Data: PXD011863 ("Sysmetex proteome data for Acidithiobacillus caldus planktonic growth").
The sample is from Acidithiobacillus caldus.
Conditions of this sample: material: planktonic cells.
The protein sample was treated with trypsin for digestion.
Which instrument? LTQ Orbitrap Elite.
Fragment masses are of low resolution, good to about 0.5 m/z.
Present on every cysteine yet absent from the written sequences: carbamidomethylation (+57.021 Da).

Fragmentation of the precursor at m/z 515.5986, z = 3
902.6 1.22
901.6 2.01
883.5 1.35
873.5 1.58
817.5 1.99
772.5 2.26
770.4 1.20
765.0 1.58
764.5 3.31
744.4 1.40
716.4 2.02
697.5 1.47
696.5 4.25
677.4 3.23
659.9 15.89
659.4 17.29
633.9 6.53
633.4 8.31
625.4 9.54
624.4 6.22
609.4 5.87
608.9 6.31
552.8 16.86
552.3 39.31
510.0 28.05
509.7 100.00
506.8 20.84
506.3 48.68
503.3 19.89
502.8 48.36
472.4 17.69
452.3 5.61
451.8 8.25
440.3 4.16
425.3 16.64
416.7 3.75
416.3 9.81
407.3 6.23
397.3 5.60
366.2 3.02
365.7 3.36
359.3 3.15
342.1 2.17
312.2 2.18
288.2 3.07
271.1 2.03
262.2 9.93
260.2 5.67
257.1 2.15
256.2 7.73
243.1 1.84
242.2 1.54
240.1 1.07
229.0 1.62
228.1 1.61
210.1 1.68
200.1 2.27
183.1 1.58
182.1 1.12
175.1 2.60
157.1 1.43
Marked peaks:
ion	m/z
y1	175.1
a2	200.1
y2	262.2
b3-17	312.2
b8-18^2	416.3
b8^2 or b4-17	425.3
b9-18^2	451.8
y9^2	502.8
precursor-18^3	509.7
y10^2	552.3
y11^2	608.9
y5	625.4
b12-18^2	633.4
y12^2	659.4
y6	696.5
y6 M+1	697.5
Top candidate: QVTIVGNHAFSESR 0.99
PTMs: none
Chemical formula: C66H105N21O22
Calculated mass: 1543.7743 Da
Precursor error: -0.2 ppm
Intensity explained: 51%
Source protein: Outer membrane protein assembly factor BamA (bamA, A0A1E7YJW5)
Residues: 190-203
Precursor neutral mass: 1543.774 Da
Residues whose order the peaks leave open: Q1-V2, G6-H8, F10-E12